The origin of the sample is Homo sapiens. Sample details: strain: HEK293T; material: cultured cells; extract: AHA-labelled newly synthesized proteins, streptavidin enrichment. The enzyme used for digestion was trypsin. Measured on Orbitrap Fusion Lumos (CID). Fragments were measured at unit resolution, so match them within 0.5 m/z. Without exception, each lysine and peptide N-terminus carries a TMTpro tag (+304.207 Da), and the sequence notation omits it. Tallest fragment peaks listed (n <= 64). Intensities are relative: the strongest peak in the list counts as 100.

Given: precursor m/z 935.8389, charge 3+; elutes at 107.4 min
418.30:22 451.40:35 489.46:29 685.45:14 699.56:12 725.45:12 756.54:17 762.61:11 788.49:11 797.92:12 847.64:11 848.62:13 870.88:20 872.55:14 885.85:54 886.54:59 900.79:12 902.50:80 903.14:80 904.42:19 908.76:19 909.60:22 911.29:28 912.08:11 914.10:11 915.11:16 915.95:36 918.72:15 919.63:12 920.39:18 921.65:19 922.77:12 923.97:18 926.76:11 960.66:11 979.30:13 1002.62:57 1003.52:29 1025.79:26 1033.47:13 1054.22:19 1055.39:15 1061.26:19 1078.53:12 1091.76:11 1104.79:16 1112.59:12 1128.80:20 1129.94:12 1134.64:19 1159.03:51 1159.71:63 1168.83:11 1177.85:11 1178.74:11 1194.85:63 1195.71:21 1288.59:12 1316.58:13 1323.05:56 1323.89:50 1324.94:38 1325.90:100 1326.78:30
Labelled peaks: {"418.30": "b1", "451.40": "y1", "489.46": "b2", "685.45": "y3", "699.56": "b4", "756.54": "y4", "762.61": "b12^2", "797.92": "b13^2", "847.64": "b14^2", "885.85": "y5", "902.50": "y15^2", "1002.62": "b7", "1025.79": "b18^2", "1054.22": "y18^2", "1061.26": "b19^2", "1104.79": "b20^2", "1112.59": "y8", "1159.03": "y20^2", "1194.85": "y21^2"}
Top candidate: LAPITSDPTEATAVGAVEASFK with a sodium ion in place of a proton (+21.982 Da) (unlocalised)
ID confidence: 0.90
Source protein: Pyruvate kinase PKM (PKM, P14618)
Residues: 401-422
Species: Homo sapiens
Precursor neutral mass: 2804.495 Da